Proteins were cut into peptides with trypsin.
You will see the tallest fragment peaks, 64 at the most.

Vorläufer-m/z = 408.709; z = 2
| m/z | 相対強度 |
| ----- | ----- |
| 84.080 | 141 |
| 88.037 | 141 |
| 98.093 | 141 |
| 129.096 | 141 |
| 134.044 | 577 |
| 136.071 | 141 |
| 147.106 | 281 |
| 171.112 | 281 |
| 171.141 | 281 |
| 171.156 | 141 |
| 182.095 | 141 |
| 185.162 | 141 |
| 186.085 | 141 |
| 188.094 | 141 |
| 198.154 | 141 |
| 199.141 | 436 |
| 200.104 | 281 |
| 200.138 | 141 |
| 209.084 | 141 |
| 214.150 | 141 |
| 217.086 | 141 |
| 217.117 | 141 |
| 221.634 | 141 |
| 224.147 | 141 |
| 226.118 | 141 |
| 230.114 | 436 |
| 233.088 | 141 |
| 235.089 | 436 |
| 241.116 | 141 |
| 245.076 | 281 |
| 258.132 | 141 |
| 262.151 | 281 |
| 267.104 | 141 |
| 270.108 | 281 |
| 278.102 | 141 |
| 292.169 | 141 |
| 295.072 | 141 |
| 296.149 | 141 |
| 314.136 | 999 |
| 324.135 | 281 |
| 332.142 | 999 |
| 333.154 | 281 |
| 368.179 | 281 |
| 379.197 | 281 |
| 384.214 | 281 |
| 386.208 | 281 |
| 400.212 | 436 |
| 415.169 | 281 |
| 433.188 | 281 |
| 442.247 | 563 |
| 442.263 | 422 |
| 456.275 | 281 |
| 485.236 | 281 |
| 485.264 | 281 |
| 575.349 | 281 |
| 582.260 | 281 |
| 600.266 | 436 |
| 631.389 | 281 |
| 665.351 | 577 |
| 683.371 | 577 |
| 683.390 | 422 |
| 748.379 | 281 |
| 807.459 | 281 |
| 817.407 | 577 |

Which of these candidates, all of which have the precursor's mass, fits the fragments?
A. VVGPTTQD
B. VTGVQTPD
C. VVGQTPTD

Option C. For the b and y ions, the match counts are 3 for A, 4 for B and 8 for C.

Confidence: 99%
Peaks accounted for: 314.136 = y3-H2O; 332.142 = y3; 134.044 = y1; 665.351 = b7-H2O; 683.371 = b7; 199.141 = b2; 235.089 = y2; 600.266 = y6-H2O; 384.214 = b4; 415.169 = y4-H2O; 433.188 = y4; 485.264 = b5; 88.037 = imm. D